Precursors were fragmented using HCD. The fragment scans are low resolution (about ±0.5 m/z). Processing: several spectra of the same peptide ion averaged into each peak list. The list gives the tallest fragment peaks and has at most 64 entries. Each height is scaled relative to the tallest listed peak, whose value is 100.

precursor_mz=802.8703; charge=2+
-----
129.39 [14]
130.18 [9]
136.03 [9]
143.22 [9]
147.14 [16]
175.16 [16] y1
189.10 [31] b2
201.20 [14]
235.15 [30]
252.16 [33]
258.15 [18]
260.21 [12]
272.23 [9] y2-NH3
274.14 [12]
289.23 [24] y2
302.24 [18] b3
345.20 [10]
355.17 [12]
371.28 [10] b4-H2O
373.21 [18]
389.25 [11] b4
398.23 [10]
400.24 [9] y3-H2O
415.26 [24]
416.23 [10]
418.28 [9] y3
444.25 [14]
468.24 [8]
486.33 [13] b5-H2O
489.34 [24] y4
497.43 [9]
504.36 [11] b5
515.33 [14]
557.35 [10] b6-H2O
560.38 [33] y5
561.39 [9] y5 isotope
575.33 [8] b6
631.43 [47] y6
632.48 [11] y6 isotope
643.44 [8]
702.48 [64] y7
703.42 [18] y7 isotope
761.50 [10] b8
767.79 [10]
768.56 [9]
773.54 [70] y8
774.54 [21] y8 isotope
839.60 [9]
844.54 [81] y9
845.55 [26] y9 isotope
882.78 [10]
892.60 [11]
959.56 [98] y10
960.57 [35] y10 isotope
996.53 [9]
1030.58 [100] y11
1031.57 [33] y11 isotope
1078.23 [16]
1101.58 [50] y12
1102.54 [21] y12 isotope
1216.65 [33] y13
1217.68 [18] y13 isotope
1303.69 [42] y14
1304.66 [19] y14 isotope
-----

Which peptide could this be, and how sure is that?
{"MGLSDAADAAAAAAENR": "confident"}

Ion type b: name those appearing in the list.
b2, b3, b4, b5, b6 and b8.